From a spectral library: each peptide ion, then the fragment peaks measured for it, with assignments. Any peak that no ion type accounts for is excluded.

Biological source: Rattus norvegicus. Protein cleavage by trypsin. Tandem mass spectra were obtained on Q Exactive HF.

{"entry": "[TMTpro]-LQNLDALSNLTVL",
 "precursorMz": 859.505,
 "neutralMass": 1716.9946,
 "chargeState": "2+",
 "peaks": [[173.129, 83, "int LS-28"], [201.124, 76, "int LS"], [202.082, 75, "int SN"], [228.135, 68, "int NL"], [229.118, 38, "int LD"], [300.155, 41, "int LDA"], [305.215, 73, "whole tag"], [315.166, 64, "int LSN"], [343.162, 36, "int NLD"], [418.299, 174, "b1"], [546.358, 170, "b2"], [660.401, 302, "b3"], [773.485, 347, "b4"], [871.484, 106, "b5-17"], [888.511, 789, "b5"], [959.549, 1000, "b6"], [1072.634, 325, "b7"], [1141.655, 87, "b8-18"], [1273.708, 91, "b9"], [1386.793, 132, "b10"]]}
Confidence: near certain, 99%

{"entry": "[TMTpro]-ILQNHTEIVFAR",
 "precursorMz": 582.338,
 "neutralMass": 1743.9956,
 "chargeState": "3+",
 "peaks": [[110.071, 1000, "Imm-H"], [120.081, 188, "Imm-F"], [158.092, 70, "y1-17"], [175.119, 233, "y1"], [229.130, 54, "y2-17"], [252.109, 45, "int NH"], [305.215, 123, "whole tag"], [344.182, 44, "int TEI"], [376.198, 89, "y3-17"], [390.304, 89, "a1"], [393.225, 95, "y3"], [418.299, 342, "b1"], [492.293, 144, "y4"], [497.295, 45, "b6-18^2+"], [531.383, 273, "b2"], [576.336, 75, "prec-18^3+"], [605.377, 238, "y5"], [659.441, 248, "b3"], [716.409, 115, "y6-18"], [734.421, 443, "y6"], [745.490, 70, "a4"], [773.484, 388, "b4"], [817.457, 60, "y7-18"], [835.467, 740, "y7"], [882.548, 84, "a5"], [910.543, 62, "b5"], [954.515, 139, "y8-18"], [972.527, 210, "y8"], [1011.591, 62, "b6"], [1069.545, 45, "y9-17"], [1086.570, 196, "y9"], [1122.619, 101, "b7-18"], [1140.634, 109, "b7"], [1197.601, 64, "y10-17"], [1214.630, 106, "y10"], [1253.716, 46, "b8"], [1310.686, 50, "y11-17"], [1327.712, 164, "y11"]]}
Confidence: near certain, 99%

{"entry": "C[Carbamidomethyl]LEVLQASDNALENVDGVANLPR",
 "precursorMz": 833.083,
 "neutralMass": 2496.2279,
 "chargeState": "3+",
 "peaks": [[175.119, 62, "y1"], [226.082, 34, "int EN-18"], [242.150, 43, "int LQ"], [243.134, 58, "int LE"], [244.093, 38, "int EN"], [246.127, 329, "a2"], [255.145, 110, "y2-17"], [272.172, 216, "y2"], [274.122, 237, "b2"], [317.109, 37, "int SDN"], [342.202, 34, "int LEV"], [385.256, 71, "y3"], [388.146, 86, "int ASDN"], [403.165, 431, "b3"], [474.238, 46, "a4"], [499.299, 95, "y4"], [502.233, 222, "b4"], [570.336, 333, "y5"], [587.322, 38, "a5"], [615.317, 109, "b5"], [669.405, 75, "y6"], [726.426, 709, "y7"], [743.376, 103, "b6"], [814.413, 126, "b7"], [824.428, 39, "y8-17"], [841.452, 1000, "y8"], [940.522, 213, "y9"], [1037.538, 65, "y10-17"], [1054.564, 381, "y10"], [1130.514, 56, "b10"], [1165.598, 50, "y11-18"], [1166.583, 108, "y11-17"], [1183.611, 341, "y11"], [1201.552, 302, "b11"], [1296.693, 128, "y12"]]}
Confidence: near certain, 99%

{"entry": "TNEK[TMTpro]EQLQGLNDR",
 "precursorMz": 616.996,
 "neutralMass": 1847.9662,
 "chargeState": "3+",
 "peaks": [[175.119, 370, "y1"], [188.103, 52, "a2"], [198.087, 51, "b2-18"], [199.071, 100, "b2-17"], [216.098, 459, "b2"], [240.098, 71, "int EQ-18"], [244.093, 93, "int NE"], [258.108, 55, "int EQ"], [305.214, 336, "whole tag"], [327.130, 85, "b3-18"], [328.114, 114, "b3-17"], [345.140, 170, "b3"], [387.162, 77, "y3-17"], [404.189, 96, "y3"], [544.342, 103, "int EK[TMTpro]-18"], [557.266, 52, "y5-17"], [562.352, 348, "int EK[TMTpro]"], [574.294, 770, "y5"], [658.385, 50, "int NEK[TMTpro]-18"], [673.384, 48, "int EK[TMTpro]E-18"], [676.395, 139, "int NEK[TMTpro]"], [684.342, 166, "y6-18"], [685.326, 319, "y6-17"], [690.411, 107, "int K[TMTpro]EQ"], [691.394, 109, "int EK[TMTpro]E"], [702.353, 909, "y6"], [760.415, 136, "b4-17"], [777.442, 214, "b4"], [798.410, 47, "y7-17"], [805.437, 66, "int NEK[TMTpro]E"], [815.437, 1000, "y7"], [819.453, 73, "int EK[TMTpro]EQ"], [889.459, 59, "b5-17"], [906.484, 194, "b5"], [925.485, 74, "y8-18"], [926.469, 273, "y8-17"], [943.496, 373, "y8"], [1017.518, 51, "b6-17"], [1054.528, 49, "y9-18"], [1055.515, 68, "y9-17"], [1072.538, 333, "y9"], [1487.815, 73, "y10-17"], [1504.840, 210, "y10"], [1616.860, 59, "y11-17"], [1633.883, 152, "y11"]]}
Confidence: near certain, 99%

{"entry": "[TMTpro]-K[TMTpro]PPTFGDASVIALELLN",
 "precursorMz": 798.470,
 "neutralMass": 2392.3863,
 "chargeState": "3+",
 "peaks": [[120.081, 22, "Imm-F"], [157.134, 36, "int IA-28"], [185.129, 48, "int IA"], [199.181, 28, "int LL-28"], [215.139, 21, "int LE-28"], [227.176, 20, "int LL"], [229.118, 17, "y2-17"], [243.134, 54, "int LE"], [246.145, 43, "y2"], [314.171, 21, "int ALE"], [356.218, 11, "int LEL"], [737.517, 179, "b1"], [1032.670, 60, "b4"], [1179.739, 64, "b5"], [1236.760, 34, "b6"], [1333.777, 18, "b7-18"], [1351.787, 204, "b7"], [1404.813, 10, "b8-18"], [1422.825, 198, "b8"], [1481.862, 43, "a9"], [1491.846, 677, "b9-18"], [1509.856, 678, "b9"], [1580.930, 99, "a10"], [1590.914, 485, "b10-18"], [1608.925, 1000, "b10"], [1694.015, 20, "a11"], [1704.000, 15, "b11-18"], [1722.008, 461, "b11"], [1765.053, 11, "a12"], [1793.046, 456, "b12"]]}
Confidence: near certain, 99%

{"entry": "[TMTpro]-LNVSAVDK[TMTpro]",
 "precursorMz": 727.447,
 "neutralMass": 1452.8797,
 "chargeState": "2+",
 "peaks": [[305.215, 287, "whole tag"], [390.304, 75, "a1"], [418.299, 179, "b1"], [451.320, 253, "y1"], [504.346, 28, "a2"], [532.342, 168, "b2"], [566.347, 126, "y2"], [603.416, 70, "a3"], [631.411, 143, "b3"], [665.416, 88, "y3"], [736.453, 89, "y4"], [761.483, 18, "a5"], [771.468, 38, "b5-18"], [789.479, 134, "b5"], [823.485, 185, "y5"], [860.554, 17, "a6"], [888.548, 135, "b6"], [922.553, 59, "y6"], [1003.575, 181, "b7"], [1036.597, 133, "y7"], [1453.888, 1000, "prec"]]}
Confidence: near certain, 99%